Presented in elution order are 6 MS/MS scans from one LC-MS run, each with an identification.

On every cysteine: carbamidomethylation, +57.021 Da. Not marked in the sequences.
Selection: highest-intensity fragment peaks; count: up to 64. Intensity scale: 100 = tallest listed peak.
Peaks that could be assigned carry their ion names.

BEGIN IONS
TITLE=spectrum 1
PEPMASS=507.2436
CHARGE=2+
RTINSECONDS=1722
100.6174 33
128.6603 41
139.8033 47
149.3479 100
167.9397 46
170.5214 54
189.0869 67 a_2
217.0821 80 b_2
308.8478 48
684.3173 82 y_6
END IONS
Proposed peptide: SEISYTDAK (strong)
Precursor error: +1.3 ppm; Organism: Zalophus californianus

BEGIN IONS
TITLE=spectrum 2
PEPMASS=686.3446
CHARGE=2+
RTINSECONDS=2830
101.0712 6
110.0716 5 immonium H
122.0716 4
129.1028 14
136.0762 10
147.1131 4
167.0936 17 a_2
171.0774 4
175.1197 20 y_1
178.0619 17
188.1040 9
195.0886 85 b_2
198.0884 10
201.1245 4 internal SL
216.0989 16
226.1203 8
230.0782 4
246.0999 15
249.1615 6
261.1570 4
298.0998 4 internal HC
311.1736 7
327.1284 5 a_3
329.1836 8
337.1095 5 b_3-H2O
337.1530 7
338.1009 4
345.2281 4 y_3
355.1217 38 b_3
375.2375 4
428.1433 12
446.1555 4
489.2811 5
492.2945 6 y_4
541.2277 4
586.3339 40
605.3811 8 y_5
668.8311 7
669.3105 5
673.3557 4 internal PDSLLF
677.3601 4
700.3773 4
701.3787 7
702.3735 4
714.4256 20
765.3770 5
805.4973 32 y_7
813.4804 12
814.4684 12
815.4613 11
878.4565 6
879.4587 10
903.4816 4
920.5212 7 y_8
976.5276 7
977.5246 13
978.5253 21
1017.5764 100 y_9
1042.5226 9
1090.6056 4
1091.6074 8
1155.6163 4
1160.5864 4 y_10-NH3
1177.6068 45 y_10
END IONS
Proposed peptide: GHCPDSLLFVAR (very strong)
Precursor error: -1.4 ppm; Organism: Zalophus californianus

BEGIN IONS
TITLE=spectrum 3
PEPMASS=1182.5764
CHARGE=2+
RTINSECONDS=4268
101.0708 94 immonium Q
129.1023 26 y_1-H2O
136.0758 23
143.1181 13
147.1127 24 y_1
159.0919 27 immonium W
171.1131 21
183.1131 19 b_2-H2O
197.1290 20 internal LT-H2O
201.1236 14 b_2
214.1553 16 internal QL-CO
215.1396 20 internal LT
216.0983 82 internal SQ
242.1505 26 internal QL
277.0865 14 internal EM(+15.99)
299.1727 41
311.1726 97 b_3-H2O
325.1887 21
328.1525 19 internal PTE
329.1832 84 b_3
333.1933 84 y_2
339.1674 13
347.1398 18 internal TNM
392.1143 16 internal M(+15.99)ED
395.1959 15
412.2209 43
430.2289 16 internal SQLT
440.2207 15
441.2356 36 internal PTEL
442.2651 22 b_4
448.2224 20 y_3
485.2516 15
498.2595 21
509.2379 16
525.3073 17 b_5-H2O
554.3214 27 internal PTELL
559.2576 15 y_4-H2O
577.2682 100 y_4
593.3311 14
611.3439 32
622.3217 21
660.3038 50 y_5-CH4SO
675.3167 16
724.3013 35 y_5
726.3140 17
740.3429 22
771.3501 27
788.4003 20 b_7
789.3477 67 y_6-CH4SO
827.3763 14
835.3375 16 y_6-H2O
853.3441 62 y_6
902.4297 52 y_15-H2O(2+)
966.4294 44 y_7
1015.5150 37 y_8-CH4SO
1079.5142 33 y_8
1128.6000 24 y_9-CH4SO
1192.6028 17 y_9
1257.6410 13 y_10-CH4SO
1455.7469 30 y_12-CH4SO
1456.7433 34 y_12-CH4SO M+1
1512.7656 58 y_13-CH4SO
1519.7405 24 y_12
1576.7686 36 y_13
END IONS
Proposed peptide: ISQLTNMGPTELLIEM(+15.99)EDWK (very strong)
Precursor error: -0.3 ppm; Organism: Zalophus californianus

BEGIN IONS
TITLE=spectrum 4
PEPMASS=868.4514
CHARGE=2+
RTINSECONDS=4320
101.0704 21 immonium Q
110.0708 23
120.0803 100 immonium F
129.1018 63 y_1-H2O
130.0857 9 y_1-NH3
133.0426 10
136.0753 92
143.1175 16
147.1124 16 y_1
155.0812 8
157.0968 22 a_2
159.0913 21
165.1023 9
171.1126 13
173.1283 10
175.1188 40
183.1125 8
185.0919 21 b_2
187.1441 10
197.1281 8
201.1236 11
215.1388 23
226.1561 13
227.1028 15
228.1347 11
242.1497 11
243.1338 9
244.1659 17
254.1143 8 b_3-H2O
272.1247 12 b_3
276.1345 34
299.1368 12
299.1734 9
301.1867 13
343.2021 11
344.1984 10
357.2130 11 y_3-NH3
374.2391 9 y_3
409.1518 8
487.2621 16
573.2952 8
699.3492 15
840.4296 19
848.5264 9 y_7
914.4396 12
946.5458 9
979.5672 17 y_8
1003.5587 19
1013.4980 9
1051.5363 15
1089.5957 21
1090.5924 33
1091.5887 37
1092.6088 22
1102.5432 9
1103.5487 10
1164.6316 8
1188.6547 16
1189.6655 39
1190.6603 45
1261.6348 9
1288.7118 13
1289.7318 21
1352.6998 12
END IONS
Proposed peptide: SPSNEEIMFLTIQVK (strong)
Precursor error: +1.2 ppm; Organism: Zalophus californianus

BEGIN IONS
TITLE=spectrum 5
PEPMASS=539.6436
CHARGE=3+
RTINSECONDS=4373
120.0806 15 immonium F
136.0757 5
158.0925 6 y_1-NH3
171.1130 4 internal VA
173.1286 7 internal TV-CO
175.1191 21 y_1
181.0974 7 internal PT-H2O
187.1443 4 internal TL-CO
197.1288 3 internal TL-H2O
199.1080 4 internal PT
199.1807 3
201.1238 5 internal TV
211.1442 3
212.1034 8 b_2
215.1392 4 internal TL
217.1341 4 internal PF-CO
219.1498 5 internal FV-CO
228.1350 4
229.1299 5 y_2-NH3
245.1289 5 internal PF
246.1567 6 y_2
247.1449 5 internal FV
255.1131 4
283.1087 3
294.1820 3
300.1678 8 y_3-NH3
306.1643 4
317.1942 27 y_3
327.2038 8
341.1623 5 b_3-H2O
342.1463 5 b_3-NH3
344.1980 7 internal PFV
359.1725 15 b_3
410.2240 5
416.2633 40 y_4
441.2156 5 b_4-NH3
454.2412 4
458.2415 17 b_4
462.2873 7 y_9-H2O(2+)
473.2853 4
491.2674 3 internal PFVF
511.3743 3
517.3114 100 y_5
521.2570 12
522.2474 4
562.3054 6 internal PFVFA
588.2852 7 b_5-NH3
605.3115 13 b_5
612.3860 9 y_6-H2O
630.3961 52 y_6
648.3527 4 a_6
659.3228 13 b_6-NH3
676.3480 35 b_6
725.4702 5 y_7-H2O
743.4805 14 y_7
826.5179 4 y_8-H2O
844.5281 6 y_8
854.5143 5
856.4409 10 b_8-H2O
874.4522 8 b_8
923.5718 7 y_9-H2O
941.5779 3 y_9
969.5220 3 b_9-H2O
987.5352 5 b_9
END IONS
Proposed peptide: NPFVFAPTLLTVAAR (very strong)
Precursor error: +0.2 ppm; Organism: Zalophus californianus

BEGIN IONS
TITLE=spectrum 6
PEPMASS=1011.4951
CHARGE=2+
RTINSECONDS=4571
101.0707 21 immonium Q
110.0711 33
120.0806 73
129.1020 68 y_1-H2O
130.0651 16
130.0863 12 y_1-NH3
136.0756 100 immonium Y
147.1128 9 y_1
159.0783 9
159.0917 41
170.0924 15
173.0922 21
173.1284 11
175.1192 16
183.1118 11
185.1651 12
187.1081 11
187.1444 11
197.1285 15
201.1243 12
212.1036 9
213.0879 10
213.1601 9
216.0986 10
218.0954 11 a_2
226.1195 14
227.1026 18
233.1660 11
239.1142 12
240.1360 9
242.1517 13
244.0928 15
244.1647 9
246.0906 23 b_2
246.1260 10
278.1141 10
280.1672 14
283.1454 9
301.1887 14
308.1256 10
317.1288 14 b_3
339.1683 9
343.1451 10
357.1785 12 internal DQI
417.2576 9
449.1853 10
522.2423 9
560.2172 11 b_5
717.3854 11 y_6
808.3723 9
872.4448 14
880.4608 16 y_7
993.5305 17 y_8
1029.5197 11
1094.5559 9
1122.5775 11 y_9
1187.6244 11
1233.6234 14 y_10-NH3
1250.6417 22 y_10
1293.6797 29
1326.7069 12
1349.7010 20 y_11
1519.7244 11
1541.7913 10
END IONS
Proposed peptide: NMADQIVQEIYNQIQSK (strong)
Precursor error: -6.5 ppm; Organism: Zalophus californianus

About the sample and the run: Sample species: Zalophus californianus. Re-analysis of undepleted plasma from California sea lions with or without chronic domoic acid toxicosis, to find candidate protein markers of the disease. 31 plasma samples (14 with toxicosis, 17 without) were analysed in randomized order by label-free shotgun proteomics, with a pooled sample as technical replicate. Experimental condition: material: plasma, undepleted. The protease used was trypsin. Spectrometer: Orbitrap Fusion Lumos.